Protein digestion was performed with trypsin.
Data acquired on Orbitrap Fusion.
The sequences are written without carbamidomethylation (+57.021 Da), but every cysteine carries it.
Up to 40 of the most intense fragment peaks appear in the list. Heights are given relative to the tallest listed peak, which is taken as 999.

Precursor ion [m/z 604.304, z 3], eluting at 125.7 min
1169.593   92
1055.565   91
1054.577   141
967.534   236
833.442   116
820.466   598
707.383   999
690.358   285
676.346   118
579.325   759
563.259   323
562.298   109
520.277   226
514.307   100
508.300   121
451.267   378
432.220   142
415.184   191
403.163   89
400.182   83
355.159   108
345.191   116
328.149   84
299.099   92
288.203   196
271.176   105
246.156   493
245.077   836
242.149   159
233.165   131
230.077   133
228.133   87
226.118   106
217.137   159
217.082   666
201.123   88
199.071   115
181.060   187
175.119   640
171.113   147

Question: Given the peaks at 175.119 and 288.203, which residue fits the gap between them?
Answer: With a residue mass of 113.084, leucine or isoleucine (L/I) matches the gap of 113.084.

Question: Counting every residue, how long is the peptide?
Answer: Length: 15 residues.

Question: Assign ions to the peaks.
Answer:
- 175.119: y1 +R
- 288.203: y2 +I
- 451.267: y3 +Y
- 579.325: y4 +Q
- 707.383: y5 +Q
- 820.466: y6 +L
- 967.534: y7 +F
- 1169.593: y9 +DS
- 245.077: b2 +DE
- 415.184: b4 +LG
- 271.176: y2-NH3
- 562.298: y4-NH3
- 690.358: y5-NH3
- 217.082: a2
- 171.113: internal LG
- 228.133: internal LN
- 230.077: internal ND
- 242.149: internal LQ
- 400.182: internal GLND

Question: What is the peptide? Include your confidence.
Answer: DELGLNDSFLQQYIR
Est. probability: 99%
Next best: none close

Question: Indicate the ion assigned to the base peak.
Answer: Ion y5 is the peak at m/z 707.383: the last 5 residues (QQYIR), charge 1+.